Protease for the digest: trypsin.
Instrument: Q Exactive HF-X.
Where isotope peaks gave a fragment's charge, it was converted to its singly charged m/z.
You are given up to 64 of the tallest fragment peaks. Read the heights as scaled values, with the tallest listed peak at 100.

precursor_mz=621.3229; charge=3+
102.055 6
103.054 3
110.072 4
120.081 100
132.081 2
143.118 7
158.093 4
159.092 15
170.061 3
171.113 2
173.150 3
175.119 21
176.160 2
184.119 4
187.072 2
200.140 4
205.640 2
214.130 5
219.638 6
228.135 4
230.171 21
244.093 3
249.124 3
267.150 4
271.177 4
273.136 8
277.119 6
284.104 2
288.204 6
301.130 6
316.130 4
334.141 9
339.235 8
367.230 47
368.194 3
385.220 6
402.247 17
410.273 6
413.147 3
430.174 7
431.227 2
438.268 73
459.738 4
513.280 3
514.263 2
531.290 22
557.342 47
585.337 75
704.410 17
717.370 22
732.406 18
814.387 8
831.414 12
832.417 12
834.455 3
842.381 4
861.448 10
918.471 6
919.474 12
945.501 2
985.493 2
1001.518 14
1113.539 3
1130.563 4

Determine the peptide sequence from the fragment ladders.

Precursor record: m/z 621.3229 | charge 3+ | neutral mass 1860.947 Da.

y ladder from the C-terminus, baseline water + proton = 19.018:
y1 175.119: +156.101 = R
y2 288.204: +113.085 = L/I
y3 402.247: +114.043 = N
y4 531.290: +129.043 = E
y5 717.370: +186.080 = W
y6 831.414: +114.044 = N
y8 1001.518: +170.104 = a mass that would fit A + V, or G + L/I
y9 1130.563: +129.045 = E
Between the last y ion and the whole peptide (MH+): 731.39 = an unassigned stretch

Here is the b series, read from the N-terminus and starting from a proton (1.007):
b1 367.230: +366.223 = H with the terminal +229.16
b2 438.268: +71.038 = A
b3 585.337: +147.069 = F
b4 732.406: +147.069 = F
b5 861.448: +129.042 = E
b6 918.471: +57.023 = G

Joining the ladders at b 918.471 and y 831.414: 113.08 = L/I

The matched peptide reads [TMT6plex]-HAFFEGLNWENIR and has a calculated mass of 1860.947 Da. The ladders do not distinguish L from I.

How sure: firm
Peak labels: Imm-E = 102.055, Imm-H = 110.072, Imm-F = 120.081, internal GL-CO = 143.118, y1-NH3 = 158.093, Imm-W = 159.092, internal GL = 171.113, y1 = 175.119, b1++ = 184.119, internal EG = 187.072, internal LN-CO = 200.140, b2++ = 219.638, internal LN = 228.135, cleaved tag = 230.171, internal EN = 244.093, internal FE-CO = 249.124, y2-NH3 = 271.177, internal NW-CO = 273.136, internal FE = 277.119, y2 = 288.204, internal NW = 301.130, internal WE = 316.130, internal FEG = 334.141, a1 = 339.235, b1 = 367.230, y3-NH3 = 385.220, y3 = 402.247, a2 = 410.273, internal NWE = 430.174, b5++ = 431.227, b2 = 438.268, b6++ = 459.738, y4-H2O = 513.280, y4-NH3 = 514.263, y4 = 531.290, a3 = 557.342, b3 = 585.337, a4 = 704.410, y5 = 717.370, b4 = 732.406, y6-NH3 = 814.387, y6 = 831.414, y6 iso1 = 832.417, b5 = 861.448, b6 = 918.471, y8 = 1001.518, y9-NH3 = 1113.539, y9 = 1130.563